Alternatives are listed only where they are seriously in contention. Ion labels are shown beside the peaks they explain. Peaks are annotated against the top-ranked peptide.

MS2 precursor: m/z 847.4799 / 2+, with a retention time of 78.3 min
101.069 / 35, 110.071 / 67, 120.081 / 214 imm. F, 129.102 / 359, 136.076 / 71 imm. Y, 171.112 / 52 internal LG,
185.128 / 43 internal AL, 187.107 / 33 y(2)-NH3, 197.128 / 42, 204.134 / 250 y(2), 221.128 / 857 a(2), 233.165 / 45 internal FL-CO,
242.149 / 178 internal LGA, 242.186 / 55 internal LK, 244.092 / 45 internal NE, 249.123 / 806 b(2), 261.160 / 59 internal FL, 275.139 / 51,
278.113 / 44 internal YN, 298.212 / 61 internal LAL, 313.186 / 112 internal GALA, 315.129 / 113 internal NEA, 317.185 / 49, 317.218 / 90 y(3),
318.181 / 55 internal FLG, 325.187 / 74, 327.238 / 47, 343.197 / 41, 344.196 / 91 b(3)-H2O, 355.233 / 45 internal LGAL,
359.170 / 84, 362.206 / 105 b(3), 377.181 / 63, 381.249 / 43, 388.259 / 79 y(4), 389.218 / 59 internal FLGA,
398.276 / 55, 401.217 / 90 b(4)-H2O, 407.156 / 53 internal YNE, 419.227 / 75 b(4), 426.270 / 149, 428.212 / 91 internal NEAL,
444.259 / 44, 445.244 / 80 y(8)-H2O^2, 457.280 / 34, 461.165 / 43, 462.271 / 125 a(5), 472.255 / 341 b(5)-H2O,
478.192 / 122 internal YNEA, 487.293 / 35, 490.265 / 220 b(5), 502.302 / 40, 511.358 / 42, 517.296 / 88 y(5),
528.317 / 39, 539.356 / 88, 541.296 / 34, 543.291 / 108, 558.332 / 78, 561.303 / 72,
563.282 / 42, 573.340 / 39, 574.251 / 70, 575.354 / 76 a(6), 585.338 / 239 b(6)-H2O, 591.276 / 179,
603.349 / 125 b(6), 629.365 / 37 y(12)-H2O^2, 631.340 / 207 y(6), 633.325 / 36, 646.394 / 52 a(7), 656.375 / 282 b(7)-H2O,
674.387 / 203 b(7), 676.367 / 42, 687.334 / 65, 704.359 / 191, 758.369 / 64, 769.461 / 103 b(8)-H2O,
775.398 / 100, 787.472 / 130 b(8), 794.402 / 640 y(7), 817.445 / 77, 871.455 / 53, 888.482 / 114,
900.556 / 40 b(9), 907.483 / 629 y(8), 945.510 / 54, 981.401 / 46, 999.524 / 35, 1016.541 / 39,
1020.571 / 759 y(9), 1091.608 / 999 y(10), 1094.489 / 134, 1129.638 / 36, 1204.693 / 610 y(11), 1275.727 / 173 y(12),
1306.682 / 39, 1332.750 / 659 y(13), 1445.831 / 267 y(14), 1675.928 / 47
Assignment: TFLGALALIYNEALKG
Assignment confidence: 99%
Also possible: none
Molecular formula: C80H128N18O22 | Calculated monoisotopic mass: 1692.9451 Da | Backbone bonds with an ion: 13 of 15 | Neutral mass: 1692.945 Da

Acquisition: The sample material stems from Homo sapiens. Experimental condition: material: jejunum biopsy tissue; extract: peptides, guanidine HCl homogenate, acetonitrile precipitation, HLB solid phase extraction, reduced and alkylated. Keep in mind that nobody digested this sample with a protease before measuring it. Acquisition instrument: Q Exactive.